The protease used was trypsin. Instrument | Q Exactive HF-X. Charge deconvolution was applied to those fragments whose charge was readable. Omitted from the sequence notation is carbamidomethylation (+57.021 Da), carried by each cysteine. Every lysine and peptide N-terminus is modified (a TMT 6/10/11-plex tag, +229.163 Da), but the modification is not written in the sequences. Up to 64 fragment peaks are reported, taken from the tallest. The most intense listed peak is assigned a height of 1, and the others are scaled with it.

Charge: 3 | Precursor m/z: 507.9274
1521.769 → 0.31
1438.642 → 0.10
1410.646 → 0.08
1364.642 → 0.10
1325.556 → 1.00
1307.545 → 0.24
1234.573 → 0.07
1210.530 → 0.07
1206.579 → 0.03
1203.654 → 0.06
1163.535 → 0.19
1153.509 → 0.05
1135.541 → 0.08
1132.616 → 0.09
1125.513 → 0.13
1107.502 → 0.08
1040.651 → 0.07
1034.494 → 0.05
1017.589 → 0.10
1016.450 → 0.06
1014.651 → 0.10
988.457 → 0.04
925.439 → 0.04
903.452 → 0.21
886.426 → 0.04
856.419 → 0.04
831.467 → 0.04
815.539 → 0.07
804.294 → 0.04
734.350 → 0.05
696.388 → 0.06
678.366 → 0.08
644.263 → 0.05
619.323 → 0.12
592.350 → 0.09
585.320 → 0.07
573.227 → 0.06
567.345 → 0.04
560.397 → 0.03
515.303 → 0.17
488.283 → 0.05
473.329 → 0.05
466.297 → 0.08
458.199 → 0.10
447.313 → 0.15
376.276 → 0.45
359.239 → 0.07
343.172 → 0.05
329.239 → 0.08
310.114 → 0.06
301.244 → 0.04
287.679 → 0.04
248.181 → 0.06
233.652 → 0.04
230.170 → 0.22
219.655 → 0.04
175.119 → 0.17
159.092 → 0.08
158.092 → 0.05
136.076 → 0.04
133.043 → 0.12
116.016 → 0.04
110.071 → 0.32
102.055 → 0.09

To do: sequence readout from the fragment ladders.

Given a precursor m/z of 507.9274 and a charge of 3+, the neutral mass equals 1520.760 Da.

y ladder, read from the C-terminal end, beginning with water plus a proton (19.018):
y1 175.119: +156.101 = R
y3 359.239: +184.120 = tentatively A + L/I, order unknown
y4 488.283: +129.044 = E
y5 619.323: +131.040 = M
y6 734.350: +115.027 = D
Between the last y ion and the whole peptide (MH+): 787.42 = unidentified residues

The b ladder begins at 1.007 (a proton) and is read from the N-terminus:
b? 903.452: +902.445 = unidentified residues
b? 1034.494: +131.042 = M
b? 1163.535: +129.041 = E
b? 1234.573: +71.038 = A
From the last b ion to the whole peptide (MH+, less water): 269.18 = tentatively L/I + R, order unknown

Across the two ladders, b 1234.573 to the complement of y 175.119: 113.08 = L/I

Combined: [gap 787.42]DMEALR. These steps give only the mass of each gap. Read L as L or I.

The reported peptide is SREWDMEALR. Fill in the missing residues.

The gap of 787.42 is (+229.16)-SREW, calculated 787.418.
Peptide mass: 1520.761 Da (calculated).

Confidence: firm
Ion assignments: 102.055 -> imm E; 158.092 -> y1-17; 159.092 -> imm W; 175.119 -> y1; 230.170 -> tag ion; 359.239 -> y3; 488.283 -> y4; 585.320 -> b3-17; 619.323 -> y5; 734.350 -> y6; 886.426 -> b5-17; 903.452 -> b5; 1034.494 -> b6; 1135.541 -> a7; 1163.535 -> b7; 1206.579 -> a8; 1234.573 -> b8; 1521.769 -> precursor